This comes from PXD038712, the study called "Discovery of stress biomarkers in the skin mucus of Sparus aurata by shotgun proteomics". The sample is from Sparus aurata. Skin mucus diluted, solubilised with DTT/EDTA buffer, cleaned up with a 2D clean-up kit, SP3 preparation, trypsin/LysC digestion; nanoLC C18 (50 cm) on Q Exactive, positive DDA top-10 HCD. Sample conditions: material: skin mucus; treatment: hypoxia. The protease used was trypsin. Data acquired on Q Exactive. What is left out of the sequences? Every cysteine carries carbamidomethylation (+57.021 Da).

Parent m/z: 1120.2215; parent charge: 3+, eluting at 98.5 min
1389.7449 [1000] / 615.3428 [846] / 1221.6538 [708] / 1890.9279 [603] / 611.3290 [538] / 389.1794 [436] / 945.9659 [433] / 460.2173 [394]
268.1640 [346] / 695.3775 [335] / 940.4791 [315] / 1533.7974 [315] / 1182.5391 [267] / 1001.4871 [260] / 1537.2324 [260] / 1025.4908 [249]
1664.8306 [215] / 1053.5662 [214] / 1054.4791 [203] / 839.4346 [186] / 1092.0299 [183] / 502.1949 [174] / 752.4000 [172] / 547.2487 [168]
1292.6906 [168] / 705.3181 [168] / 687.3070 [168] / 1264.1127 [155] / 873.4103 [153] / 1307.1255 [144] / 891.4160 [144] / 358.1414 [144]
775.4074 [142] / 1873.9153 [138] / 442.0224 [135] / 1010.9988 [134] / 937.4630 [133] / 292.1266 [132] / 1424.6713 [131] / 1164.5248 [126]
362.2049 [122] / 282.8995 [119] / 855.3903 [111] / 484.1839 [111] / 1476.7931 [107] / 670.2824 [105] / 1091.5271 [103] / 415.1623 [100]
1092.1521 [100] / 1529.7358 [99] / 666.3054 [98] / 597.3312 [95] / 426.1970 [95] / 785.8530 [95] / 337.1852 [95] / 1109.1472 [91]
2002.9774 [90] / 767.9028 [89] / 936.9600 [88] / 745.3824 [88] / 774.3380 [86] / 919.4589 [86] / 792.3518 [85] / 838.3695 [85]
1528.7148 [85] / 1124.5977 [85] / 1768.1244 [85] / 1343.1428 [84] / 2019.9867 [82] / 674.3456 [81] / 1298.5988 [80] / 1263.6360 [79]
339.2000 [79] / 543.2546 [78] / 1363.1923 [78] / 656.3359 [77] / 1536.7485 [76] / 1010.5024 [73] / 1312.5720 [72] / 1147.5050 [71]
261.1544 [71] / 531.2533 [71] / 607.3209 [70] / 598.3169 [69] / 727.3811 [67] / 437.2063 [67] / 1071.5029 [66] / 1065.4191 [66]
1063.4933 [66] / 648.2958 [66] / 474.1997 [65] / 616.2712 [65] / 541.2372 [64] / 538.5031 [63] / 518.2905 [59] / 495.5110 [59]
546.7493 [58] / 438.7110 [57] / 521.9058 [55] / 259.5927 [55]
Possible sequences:
1. ATLPQYASSASVYQ[Deamidated]PEMGSPAPAITSHPGVTNK 0.80
2. ATLPQYASSASVYQPEMGSPAPAITSHPGVTNK as its M+1 isotope 0.15
The extra dalton could be deamidation or an isotope peak.
Protein: Oxysterol-binding protein (LOC115575913, A0A671TXE6)
Residues: 215-247
Organism: Sparus aurata
Measured neutral mass: 3357.643 Da
Assigned peaks for the first candidate: y14 (1389.7449), y6 (615.3428), y12 (1221.6538), y19 (1890.9279), y12++ (611.3290), int PQY (389.1794), y19++ (945.9659), int PQYA (460.2173), b3-H2O (268.1640), y14++ (695.3775), y9 (940.4791), y16 (1533.7974), y20-H2O++ (1001.4871), y30++ (1537.2324), y17 (1664.8306), y10 (1053.5662), y8 (839.4346), y21++ (1092.0299), int PEMGS (502.1949), y7 (752.4000), int PQYAS (547.2487), y13 (1292.6906), y25++ (1264.1127), int PEM (358.1414), y19-NH3 (1873.9153), y20++ isotope (1010.9988), y19-NH3++ (937.4630), int QY (292.1266), y28++ (1424.6713), y3 (362.2049), y15 (1476.7931), int PEMG (415.1623), y6-H2O (597.3312), int PAPA (337.1852), y20-NH3 (2002.9774), y19-H2O++ (936.9600), b7 (745.3824), b9 (919.4589), y30-NH3++ (1528.7148), y11 (1124.5977), y27++ (1343.1428), y20 (2019.9867), b6 (674.3456), y26-H2O++ (1298.5988), int LPQ (339.2000), b6-H2O (656.3359), y20++ (1010.5024), y2 (261.1544), int PAITSH (607.3209), y6-NH3 (598.3169), b7-H2O (727.3811), y5 (518.2905)